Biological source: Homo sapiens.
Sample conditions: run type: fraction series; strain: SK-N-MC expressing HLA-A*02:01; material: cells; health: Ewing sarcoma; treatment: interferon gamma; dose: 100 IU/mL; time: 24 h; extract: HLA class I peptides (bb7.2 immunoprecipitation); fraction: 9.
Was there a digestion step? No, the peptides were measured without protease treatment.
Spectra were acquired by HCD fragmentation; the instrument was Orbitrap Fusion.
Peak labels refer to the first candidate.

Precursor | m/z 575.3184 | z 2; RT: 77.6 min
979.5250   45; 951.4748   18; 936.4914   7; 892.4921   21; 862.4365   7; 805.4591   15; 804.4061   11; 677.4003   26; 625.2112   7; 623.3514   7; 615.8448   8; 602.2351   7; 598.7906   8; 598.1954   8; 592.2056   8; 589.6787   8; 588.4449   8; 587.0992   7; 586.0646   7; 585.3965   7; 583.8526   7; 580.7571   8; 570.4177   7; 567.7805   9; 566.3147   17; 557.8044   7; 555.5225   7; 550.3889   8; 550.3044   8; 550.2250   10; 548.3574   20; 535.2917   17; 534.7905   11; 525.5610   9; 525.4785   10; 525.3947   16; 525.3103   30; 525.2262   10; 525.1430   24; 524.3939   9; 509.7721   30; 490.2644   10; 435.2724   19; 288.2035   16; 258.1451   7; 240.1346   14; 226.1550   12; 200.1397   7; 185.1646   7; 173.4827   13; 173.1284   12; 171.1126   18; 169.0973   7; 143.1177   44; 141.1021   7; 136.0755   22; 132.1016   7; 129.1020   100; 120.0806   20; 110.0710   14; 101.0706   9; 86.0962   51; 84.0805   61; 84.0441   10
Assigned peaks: 84.0441 = imm E-18; 86.0962 = imm L/I; 101.0706 = imm Q; 120.0806 = imm F; 132.1016 = y1; 143.1177 = a2; 171.1126 = b2; 240.1346 = b3-18; 258.1451 = b3; 288.2035 = y2; 435.2724 = y3; 490.2644 = y8^2+; 509.7721 = b9^2+; 548.3574 = y4; 566.3147 = precursor-18^2+; 677.4003 = y5; 805.4591 = y6; 862.4365 = b8; 892.4921 = y7; 979.5250 = y8
Call: GLSSQELFRL
Assignment confidence: 99%
Chemical formula: C51H84N14O16
Error: +2.8 ppm
Explained intensity: 41%
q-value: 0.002
Protein: Protein BTG1 (BTG1, P62324)
Precursor neutral mass: 1148.622 Da
Residues whose order the peaks leave open: G1-L2